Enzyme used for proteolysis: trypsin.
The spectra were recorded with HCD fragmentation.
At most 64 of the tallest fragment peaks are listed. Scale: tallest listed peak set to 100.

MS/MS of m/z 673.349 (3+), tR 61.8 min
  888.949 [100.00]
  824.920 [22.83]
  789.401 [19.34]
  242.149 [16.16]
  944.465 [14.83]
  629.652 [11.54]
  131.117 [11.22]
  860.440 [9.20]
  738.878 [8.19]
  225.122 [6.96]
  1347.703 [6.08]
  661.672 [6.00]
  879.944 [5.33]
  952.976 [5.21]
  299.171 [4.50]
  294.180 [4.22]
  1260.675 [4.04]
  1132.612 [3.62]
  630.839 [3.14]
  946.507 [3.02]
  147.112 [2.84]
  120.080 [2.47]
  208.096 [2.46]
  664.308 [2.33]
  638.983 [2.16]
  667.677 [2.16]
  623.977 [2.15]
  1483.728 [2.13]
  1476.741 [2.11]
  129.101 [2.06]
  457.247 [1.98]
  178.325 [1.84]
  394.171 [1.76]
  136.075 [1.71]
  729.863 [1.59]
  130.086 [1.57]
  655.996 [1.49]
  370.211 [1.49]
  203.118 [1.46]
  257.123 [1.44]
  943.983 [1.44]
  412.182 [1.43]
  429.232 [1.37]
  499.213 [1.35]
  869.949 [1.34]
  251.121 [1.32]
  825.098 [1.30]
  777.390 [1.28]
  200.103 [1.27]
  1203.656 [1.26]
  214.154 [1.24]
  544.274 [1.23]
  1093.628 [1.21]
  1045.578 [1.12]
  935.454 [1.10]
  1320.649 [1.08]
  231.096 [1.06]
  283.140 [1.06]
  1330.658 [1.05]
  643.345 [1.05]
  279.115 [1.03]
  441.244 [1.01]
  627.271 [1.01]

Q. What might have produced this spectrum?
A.
1) LQGAATESGASVFRVSYFK (0.99)

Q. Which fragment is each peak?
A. 888.949 is y17++, 824.920 is y15++, 789.401 is y14++, 242.149 is b2, 944.465 is y18-NH3++, 860.440 is y16++, 738.878 is y13++, 225.122 is b2-NH3, 1347.703 is y12, 879.944 is y17-H2O++, 952.976 is y18++, 299.171 is b3, 294.180 is y2, 1260.675 is y11, 1132.612 is y9, 630.839 is y11++, 946.507 is y7, 147.112 is y1, 120.080 is imm(F), 667.677 is precursor-NH3+++, 1476.741 is y13, 129.101 is y1-H2O, 457.247 is y3, 136.075 is imm(Y), 729.863 is y13-H2O++, 130.086 is y1-NH3, 370.211 is b4, 257.123 is internal QGA, 943.983 is y18-H2O++, 200.103 is internal GAA, 1203.656 is y10, 214.154 is a2, 544.274 is y4, 1045.578 is y8, 231.096 is internal TE, 643.345 is y5, 441.244 is b5

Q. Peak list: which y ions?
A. y1, y2, y3, y4, y5, y7, y8, y9, y10, y11, y12, y13, y14, y15, y16, y17 and y18.

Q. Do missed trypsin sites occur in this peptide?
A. 1; cleavage was missed after R14.

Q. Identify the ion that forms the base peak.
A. Identity of m/z 888.949: y17++ - the last 17 residues (GAATESGASVFRVSYFK), charge 2+.